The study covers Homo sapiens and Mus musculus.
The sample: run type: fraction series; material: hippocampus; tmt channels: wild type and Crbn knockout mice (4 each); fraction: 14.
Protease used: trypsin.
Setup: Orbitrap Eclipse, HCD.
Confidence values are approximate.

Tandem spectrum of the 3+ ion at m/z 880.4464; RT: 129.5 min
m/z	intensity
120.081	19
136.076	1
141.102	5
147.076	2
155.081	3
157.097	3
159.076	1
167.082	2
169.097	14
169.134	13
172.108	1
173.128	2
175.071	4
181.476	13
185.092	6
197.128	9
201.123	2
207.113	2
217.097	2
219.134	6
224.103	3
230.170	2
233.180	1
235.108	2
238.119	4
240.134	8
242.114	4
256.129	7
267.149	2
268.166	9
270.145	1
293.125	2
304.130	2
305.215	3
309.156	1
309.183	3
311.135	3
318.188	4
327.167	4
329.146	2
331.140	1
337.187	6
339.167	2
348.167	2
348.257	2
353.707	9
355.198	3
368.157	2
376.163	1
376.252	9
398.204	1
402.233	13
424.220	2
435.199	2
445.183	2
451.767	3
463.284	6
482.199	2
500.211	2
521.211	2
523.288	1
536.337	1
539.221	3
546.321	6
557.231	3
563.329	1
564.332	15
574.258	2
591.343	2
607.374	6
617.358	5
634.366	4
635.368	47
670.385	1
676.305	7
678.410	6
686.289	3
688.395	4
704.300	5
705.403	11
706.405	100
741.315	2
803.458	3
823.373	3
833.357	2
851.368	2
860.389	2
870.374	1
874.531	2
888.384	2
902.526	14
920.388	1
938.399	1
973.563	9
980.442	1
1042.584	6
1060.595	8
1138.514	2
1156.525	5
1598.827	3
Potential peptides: {"(tmtpro)-ASTAAPVASPAAPSPGSSGGGGFFSSL": "90%"}
Theoretical neutral mass: 2638.3200 Da; Matched intensity: 74%; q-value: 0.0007; Protein's organism: Mus musculus; Observed mass: 2638.317 Da; Order not shown by the fragments: P10-S14, P15-S25, S26-L27
Annotated peaks:
| m/z | ion |
|---|---|
| 120.081 | immonium F |
| 141.102 | internal AP-CO |
| 147.076 | internal SS-CO |
| 155.081 | internal PG |
| 157.097 | internal SP-CO |
| 159.076 | internal AS |
| 167.082 | internal SP-H2O |
| 169.097 | internal AP |
| 169.134 | internal PV-CO |
| 175.071 | internal SS |
| 185.092 | internal SP |
| 197.128 | internal PV |
| 201.123 | y2-H2O |
| 207.113 | internal FS-CO |
| 217.097 | internal FS-H2O |
| 219.134 | y2 |
| 224.103 | internal SPG-H2O |
| 235.108 | internal FS |
| 238.119 | internal ASP-H2O |
| 240.134 | internal AAP |
| 242.114 | internal SPG |
| 256.129 | internal ASP |
| 268.166 | internal APV |
| 305.215 | cleaved tag |
| 327.167 | internal ASPA |
| 329.146 | internal SPGS |
| 337.187 | internal PAAP |
| 339.167 | internal PSPG |
| 348.257 | a1 |
| 355.198 | internal PVAS |
| 376.252 | b1 |
| 424.220 | internal PAAPS |
| 463.284 | b2 |
| 523.288 | internal PVASPA |
| 536.337 | a3 |
| 546.321 | b3-H2O |
| 564.332 | b3 |
| 607.374 | a4 |
| 617.358 | b4-H2O |
| 635.368 | b4 |
| 678.410 | a5 |
| 688.395 | b5-H2O |
| 706.405 | b5 |
| 803.458 | b6 |
| 874.531 | a7 |
| 902.526 | b7 |
| 973.563 | b8 |
| 1042.584 | b9-H2O |
| 1060.595 | b9 |
| 1138.514 | y13-H2O |
| 1156.525 | y13 |